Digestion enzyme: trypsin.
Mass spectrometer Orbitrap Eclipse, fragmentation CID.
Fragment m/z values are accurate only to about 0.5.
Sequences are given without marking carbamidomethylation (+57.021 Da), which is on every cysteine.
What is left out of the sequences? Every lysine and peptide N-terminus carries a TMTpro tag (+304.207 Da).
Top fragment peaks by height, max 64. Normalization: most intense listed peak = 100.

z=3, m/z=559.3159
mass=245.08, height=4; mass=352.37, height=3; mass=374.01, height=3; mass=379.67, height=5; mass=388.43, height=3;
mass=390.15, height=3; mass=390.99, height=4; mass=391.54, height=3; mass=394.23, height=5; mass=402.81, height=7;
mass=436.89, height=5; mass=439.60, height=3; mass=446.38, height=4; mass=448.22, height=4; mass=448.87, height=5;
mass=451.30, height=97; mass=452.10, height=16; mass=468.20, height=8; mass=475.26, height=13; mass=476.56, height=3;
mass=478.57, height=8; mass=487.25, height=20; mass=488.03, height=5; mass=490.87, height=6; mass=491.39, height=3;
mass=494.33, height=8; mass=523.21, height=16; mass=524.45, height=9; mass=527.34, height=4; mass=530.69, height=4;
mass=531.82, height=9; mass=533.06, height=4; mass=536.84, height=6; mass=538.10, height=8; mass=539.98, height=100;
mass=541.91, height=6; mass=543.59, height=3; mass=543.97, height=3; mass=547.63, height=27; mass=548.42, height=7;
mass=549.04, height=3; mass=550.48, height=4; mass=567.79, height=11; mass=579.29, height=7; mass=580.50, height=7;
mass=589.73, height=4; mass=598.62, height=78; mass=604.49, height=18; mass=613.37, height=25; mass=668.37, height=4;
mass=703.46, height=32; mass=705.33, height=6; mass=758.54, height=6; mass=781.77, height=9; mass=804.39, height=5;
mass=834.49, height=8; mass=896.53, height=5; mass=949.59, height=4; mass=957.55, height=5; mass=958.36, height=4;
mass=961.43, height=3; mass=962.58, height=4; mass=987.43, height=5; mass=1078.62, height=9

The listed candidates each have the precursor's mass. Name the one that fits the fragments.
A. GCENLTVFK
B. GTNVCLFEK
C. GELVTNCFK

GELVTNCFK, candidate C.

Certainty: 0.99
Interpreted peaks:
436.89  y4^2+
451.30  y1
452.10  y1 13C
487.25  y5^2+
491.39  b2
536.84  y6^2+
539.98  b7^2+
598.62  y2
604.49  b3
613.37  b8^2+
703.46  b4
758.54  y3
804.39  b5
1078.62  b7